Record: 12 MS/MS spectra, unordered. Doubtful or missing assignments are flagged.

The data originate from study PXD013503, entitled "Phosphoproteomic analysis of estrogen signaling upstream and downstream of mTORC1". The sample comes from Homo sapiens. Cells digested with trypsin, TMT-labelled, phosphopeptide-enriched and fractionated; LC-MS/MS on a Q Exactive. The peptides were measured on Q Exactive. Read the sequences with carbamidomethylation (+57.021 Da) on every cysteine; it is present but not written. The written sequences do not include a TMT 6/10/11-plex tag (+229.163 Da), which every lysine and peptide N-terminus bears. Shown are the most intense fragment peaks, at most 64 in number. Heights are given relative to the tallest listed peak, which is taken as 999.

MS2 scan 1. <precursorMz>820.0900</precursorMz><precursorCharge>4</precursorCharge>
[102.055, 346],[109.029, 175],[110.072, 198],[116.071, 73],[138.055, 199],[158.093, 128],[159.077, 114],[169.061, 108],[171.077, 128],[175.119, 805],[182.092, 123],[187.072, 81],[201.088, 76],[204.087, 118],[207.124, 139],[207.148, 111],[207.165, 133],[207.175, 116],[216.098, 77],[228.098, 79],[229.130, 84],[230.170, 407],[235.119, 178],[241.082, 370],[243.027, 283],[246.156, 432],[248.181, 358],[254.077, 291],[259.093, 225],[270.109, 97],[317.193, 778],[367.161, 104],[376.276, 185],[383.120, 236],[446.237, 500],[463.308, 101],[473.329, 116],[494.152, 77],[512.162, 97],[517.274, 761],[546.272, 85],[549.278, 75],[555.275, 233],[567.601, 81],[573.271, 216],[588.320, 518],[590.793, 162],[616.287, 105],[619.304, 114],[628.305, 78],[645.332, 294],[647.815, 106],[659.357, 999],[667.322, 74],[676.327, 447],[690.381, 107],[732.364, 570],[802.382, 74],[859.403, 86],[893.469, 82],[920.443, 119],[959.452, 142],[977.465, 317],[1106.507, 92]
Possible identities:
1) SEAAAPHTDAGGGLS[Phospho]S[Phospho]DEEEGTSSQAEAAR [0.95]
Modified residues: phosphorylation on S15 and phosphorylation on S16; Precursor mass error: +0.4 ppm; Precursor neutral mass: 3276.331 Da
Identified fragments: imm E 102.055, imm H 110.072, y1-17 158.093, internal GT 159.077, y1 175.119, internal DA 187.072, internal EA 201.088, internal PH-28 207.124, internal SQ 216.098, y2-17 229.130, cleaved tag 230.170, internal PH 235.119, internal EE-18 241.082, y2 246.156, internal EE 259.093, b9-18^2+ 546.272, b9^2+ 555.275, b4 588.320, b10^2+ 590.793, b11^2+ 619.304, y6-17 628.305, y6 645.332, b12^2+ 647.815, b5 659.357, b13-18^2+ 667.322, b13^2+ 676.327, y7 732.364, b7 893.469, y9 920.443, y10-18 959.452, y10 977.465, y11 1106.507

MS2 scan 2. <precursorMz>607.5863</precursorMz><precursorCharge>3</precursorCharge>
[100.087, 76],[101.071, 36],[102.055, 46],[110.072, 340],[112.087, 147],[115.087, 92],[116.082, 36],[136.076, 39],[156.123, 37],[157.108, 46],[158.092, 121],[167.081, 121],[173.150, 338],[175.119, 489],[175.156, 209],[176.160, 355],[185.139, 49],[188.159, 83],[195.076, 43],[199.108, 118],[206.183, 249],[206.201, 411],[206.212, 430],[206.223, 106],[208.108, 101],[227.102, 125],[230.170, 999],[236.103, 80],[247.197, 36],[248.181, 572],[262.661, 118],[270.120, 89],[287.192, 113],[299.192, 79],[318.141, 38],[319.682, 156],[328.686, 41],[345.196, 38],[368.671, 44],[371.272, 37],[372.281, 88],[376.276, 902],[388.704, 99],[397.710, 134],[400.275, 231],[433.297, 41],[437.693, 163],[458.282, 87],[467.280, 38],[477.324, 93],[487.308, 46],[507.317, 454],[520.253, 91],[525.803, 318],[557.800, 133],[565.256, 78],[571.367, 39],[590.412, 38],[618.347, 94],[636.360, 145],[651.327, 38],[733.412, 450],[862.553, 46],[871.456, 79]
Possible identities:
1) S[Phospho]RSNS[Phospho]S[Phospho]PEMK [0.50]
2) S[Phospho]RS[Phospho]NSS[Phospho]PEMK [0.30]
3) S[Phospho]RS[Phospho]NS[Phospho]SPEMK [0.10]
4) SRS[Phospho]NS[Phospho]S[Phospho]PEMK [0.05]
Localization is not certain.
Precursor neutral mass: 1819.737 Da
Identified fragments, assuming the first: imm E 102.055, imm R-17 112.087, cleaved tag 230.170, b4-98^2+ 328.686, b4-18^2+ 368.671, y1 376.276, y2 507.317, y3-18 618.347, y3 636.360, y4 733.412

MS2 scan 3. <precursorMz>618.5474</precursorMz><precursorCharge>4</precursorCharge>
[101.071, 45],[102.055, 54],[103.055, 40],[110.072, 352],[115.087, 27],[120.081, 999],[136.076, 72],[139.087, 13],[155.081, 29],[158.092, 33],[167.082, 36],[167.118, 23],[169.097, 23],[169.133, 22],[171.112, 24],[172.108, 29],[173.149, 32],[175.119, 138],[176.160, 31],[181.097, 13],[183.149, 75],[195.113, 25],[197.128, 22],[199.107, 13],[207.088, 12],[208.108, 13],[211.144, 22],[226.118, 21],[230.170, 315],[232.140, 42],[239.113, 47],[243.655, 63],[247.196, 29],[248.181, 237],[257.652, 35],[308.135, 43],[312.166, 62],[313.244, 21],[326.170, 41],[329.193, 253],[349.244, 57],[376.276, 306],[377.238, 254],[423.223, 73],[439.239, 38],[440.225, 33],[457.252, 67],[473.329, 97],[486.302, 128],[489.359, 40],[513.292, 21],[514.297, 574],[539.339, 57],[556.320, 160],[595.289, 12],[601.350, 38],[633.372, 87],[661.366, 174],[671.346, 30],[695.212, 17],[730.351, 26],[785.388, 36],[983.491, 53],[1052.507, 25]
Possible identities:
1) FHFPPLDTHS[Phospho]PTNDVQPGR [0.98]
Modified residues: phosphorylation on S10; Precursor mass error: -1.2 ppm; Precursor neutral mass: 2470.160 Da
Identified fragments: imm Q 101.071, imm H 110.072, imm F 120.081, internal PG 155.081, y1-17 158.092, internal PP-28 167.118, internal PT-28 171.112, y1 175.119, internal PT-18 181.097, internal PL-28 183.149, internal PP 195.113, internal PT 199.107, internal PL 211.144, internal QP 226.118, cleaved tag 230.170, y2 232.140, internal TH 239.113, b2^2+ 257.652, y3-17 312.166, internal PLD 326.170, y3 329.193, a1 349.244, b1 377.238, internal PPLD 423.223, y4-18 439.239, y4-17 440.225, y4 457.252, a2 486.302, b2 514.297, y5 556.320, y11-98^2+ 595.289, a3 633.372, b3 661.366, y6 671.346, y7 785.388, y9 983.491, y10-98 1052.507

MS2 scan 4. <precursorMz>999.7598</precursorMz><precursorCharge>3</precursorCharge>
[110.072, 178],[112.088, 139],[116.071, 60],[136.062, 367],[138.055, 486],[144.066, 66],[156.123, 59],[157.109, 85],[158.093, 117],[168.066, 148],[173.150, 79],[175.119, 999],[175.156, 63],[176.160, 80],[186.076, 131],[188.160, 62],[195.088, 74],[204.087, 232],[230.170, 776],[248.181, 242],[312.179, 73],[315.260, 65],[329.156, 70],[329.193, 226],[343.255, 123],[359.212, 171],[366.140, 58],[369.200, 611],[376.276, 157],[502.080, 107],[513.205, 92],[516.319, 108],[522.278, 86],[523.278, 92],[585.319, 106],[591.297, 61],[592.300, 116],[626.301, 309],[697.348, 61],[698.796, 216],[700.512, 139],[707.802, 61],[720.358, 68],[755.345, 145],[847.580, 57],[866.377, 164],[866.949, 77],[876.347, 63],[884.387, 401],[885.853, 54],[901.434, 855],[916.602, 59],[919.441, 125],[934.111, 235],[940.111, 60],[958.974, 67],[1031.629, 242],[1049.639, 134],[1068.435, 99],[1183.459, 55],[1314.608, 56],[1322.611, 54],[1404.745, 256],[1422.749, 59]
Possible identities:
1) LKFS[Phospho]DEEDGRDS[Phospho]DEEGAEGHR selected as M+1 [0.99]
Modified residues: phosphorylation on S4 and phosphorylation on S12; Precursor neutral mass: 2996.258 Da (M+1 peak)
Identified fragments: imm H 110.072, imm R-17 112.088, y1-18 157.109, y1-17 158.093, y1 175.119, internal GH 195.088, cleaved tag 230.170, y2 312.179, a1 315.260, internal DGR 329.156, b1 343.255, y3 369.200, b5-98^2+ 516.319, y6 626.301, y13-98^2+ 698.796, b2 700.512, y7 755.345, b3 847.580, y8-18 866.377, b11-98^2+ 866.949, y8 884.387, b4-98 916.602, b5-98 1031.629, y10-98 1068.435, y11-98 1183.459, b8-98 1404.745

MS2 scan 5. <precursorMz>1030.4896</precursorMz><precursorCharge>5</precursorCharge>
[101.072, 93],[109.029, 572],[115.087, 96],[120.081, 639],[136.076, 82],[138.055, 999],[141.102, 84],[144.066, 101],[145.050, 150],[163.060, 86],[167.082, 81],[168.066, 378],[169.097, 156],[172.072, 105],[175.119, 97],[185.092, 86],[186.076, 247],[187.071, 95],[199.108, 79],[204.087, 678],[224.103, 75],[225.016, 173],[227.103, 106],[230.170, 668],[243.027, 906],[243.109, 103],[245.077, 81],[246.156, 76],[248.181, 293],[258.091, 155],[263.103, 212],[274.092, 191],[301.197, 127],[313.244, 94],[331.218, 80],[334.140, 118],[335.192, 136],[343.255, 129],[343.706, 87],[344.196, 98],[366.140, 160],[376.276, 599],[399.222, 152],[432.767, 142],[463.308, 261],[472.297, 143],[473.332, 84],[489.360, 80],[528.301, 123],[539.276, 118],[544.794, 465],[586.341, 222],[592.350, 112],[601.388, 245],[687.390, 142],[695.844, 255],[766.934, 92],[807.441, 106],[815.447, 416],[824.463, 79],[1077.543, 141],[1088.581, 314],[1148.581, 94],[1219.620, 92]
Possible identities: unassigned
Precursor neutral mass: 5147.412 Da

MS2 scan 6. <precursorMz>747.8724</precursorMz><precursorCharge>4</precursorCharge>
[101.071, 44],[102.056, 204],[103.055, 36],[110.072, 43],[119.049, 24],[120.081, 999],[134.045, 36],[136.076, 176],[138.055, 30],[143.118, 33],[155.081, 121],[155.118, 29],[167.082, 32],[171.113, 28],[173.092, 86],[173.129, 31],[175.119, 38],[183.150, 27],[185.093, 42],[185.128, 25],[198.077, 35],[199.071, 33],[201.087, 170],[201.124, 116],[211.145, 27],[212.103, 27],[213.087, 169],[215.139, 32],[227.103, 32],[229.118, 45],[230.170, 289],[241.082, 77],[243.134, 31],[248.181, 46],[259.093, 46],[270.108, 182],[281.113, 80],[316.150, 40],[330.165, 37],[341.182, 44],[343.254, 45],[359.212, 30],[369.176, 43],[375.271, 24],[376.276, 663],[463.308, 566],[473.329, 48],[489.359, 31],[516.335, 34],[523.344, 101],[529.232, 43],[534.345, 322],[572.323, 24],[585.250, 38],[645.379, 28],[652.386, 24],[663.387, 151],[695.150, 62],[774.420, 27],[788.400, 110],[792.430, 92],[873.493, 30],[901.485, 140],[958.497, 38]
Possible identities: unknown
Precursor neutral mass: 2987.460 Da

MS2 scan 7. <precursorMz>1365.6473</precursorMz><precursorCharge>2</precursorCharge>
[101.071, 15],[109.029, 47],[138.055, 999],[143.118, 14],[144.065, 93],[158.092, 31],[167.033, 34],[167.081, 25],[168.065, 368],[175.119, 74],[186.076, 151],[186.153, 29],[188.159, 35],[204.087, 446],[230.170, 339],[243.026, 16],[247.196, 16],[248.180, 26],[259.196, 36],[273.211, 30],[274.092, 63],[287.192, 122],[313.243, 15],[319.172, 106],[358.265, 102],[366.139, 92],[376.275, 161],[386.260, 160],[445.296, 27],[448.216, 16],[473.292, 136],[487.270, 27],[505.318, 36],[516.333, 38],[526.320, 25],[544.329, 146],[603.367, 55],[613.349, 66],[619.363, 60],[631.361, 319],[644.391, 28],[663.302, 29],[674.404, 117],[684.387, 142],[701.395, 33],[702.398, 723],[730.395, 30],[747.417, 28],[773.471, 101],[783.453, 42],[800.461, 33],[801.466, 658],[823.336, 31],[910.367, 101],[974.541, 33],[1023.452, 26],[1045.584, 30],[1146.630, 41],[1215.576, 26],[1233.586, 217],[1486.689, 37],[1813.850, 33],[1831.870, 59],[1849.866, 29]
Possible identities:
1) GVSASAVPFTPSS[Phospho]PLLSCSQEGSR [0.90]
2) GVSASAVPFTPS[Phospho]SPLLSCSQEGSR [0.10]
Localization is not certain.
Modified residues: phosphorylation on S13; Precursor mass error: -4.9 ppm; Precursor neutral mass: 2729.280 Da
Identified fragments, assuming the first: imm Q 101.071, y1-17 158.092, y1 175.119, cleaved tag 230.170, a1 259.196, b1 287.192, y3 319.172, a2 358.265, b2 386.260, a3 445.296, y4 448.216, b3 473.292, a4 516.333, b4-18 526.320, b4 544.329, a5 603.367, b5-18 613.349, b5 631.361, y6 663.302, a6 674.404, b6-18 684.387, b6 702.398, a7 773.471, b7-18 783.453, b7 801.466, y7 823.336, y8 910.367, y9 1023.452, b9 1045.584, b10 1146.630, y11-18 1215.576, y11 1233.586, y14-98 1486.689, y17-98 1831.870

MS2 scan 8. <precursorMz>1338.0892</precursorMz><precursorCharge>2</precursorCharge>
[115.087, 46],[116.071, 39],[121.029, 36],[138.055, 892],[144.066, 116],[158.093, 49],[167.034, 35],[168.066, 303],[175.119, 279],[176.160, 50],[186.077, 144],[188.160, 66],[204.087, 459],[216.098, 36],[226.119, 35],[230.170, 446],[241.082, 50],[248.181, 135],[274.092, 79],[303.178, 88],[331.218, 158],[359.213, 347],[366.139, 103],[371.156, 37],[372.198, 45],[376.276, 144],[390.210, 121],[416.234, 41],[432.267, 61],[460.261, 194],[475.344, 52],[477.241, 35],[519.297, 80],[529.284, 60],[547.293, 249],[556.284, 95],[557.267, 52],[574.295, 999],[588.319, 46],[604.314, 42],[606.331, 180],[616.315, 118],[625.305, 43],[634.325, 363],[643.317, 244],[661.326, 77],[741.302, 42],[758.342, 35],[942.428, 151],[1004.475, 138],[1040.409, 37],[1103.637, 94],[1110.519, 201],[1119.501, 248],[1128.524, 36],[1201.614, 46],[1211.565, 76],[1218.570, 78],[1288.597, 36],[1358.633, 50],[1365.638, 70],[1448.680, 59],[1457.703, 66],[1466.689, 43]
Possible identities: unknown
Precursor neutral mass: 2674.164 Da

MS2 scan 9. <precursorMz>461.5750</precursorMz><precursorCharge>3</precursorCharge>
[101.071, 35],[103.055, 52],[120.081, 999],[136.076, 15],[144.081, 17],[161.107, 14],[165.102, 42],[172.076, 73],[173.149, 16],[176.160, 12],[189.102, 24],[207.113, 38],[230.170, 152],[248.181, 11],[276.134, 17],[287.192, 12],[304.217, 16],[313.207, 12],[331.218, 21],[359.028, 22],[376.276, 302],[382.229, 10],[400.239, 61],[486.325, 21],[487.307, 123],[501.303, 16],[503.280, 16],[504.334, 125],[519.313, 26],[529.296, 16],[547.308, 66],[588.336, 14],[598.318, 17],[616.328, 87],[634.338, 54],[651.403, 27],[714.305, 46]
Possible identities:
1) TS[Phospho]FSFQK [0.90]
2) T[Phospho]SFSFQK [0.05]
Localization is not certain.
Modified residues: phosphorylation on S2; Precursor mass error: -1.2 ppm; Precursor neutral mass: 1381.703 Da
Identified fragments, assuming the first: imm Q 101.071, imm F 120.081, cleaved tag 230.170, internal FQ 276.134, b1 331.218, y1 376.276, b2-98 400.239, y2-18 486.325, y2-17 487.307, y2 504.334, b3-98 547.308, b4-98 634.338, y3 651.403, b4-18 714.305

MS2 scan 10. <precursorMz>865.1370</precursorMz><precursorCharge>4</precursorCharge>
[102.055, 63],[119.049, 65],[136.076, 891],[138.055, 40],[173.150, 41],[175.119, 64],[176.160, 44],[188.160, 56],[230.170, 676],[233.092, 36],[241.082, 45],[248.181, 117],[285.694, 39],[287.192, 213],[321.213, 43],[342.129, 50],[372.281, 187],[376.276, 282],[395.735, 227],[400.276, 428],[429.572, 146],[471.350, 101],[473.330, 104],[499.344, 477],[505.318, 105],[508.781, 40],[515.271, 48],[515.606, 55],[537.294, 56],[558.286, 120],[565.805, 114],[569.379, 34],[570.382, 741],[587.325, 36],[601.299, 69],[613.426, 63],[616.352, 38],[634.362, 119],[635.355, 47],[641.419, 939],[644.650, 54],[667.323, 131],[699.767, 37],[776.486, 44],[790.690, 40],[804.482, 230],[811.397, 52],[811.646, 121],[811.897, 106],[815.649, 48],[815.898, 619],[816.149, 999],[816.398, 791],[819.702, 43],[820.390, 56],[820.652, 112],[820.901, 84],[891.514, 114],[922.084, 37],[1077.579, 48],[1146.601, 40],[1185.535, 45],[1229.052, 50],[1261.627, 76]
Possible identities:
1) GLVAAYSGES[Phospho]DS[Phospho]EEEQERGGPEREEK selected as M+1 [0.95]
Modified residues: phosphorylation on S10 and phosphorylation on S12; Precursor neutral mass: 3456.519 Da (M+1 peak)
Identified fragments: imm E 102.055, imm Y 136.076, cleaved tag 230.170, b1 287.192, a2 372.281, y1 376.276, y4^2+ 395.735, b2 400.276, y9^3+ 429.572, a3 471.350, b3 499.344, y2 505.318, y6^2+ 508.781, y11^3+ 515.271, y11^3+ iso1 515.606, y7^2+ 537.294, y12^3+ 558.286, y8^2+ 565.805, b4 570.382, y13^3+ 601.299, a5 613.426, y3-18 616.352, y3 634.362, y3 iso1 635.355, b5 641.419, a6 776.486, b6 804.482, b7 891.514, b9 1077.579, b10-98 1146.601, b11-98 1261.627

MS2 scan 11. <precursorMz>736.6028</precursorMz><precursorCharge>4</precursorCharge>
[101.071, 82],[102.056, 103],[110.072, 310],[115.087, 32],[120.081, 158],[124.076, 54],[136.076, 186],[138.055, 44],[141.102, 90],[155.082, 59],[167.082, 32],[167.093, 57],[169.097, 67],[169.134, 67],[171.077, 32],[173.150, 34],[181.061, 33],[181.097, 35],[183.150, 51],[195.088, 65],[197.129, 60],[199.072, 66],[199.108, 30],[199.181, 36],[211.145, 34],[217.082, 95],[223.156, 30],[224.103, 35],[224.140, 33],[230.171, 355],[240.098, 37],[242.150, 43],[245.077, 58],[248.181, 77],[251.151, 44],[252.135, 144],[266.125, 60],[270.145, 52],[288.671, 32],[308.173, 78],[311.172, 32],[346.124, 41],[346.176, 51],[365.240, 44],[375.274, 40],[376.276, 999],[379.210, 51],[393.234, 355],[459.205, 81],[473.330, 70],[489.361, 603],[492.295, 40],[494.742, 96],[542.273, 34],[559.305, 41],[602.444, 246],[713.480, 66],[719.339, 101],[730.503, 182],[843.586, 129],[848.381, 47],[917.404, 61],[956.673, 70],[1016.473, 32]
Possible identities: unassigned
Precursor neutral mass: 2942.382 Da

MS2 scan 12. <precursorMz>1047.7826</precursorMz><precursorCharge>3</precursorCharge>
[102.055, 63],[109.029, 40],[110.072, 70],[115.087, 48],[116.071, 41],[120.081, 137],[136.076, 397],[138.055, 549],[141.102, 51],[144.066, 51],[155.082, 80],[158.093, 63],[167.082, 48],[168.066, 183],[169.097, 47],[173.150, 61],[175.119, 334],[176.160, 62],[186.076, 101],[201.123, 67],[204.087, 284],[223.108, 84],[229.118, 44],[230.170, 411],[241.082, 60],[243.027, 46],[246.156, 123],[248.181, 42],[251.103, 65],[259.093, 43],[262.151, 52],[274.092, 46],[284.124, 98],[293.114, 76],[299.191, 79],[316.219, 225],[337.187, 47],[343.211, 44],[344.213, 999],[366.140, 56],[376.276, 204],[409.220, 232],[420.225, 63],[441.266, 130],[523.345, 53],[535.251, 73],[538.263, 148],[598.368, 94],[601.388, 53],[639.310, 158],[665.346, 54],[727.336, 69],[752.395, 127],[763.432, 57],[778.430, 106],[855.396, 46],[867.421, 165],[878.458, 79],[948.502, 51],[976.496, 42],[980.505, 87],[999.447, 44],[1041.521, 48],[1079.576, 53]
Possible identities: no confident match
Precursor neutral mass: 3140.326 Da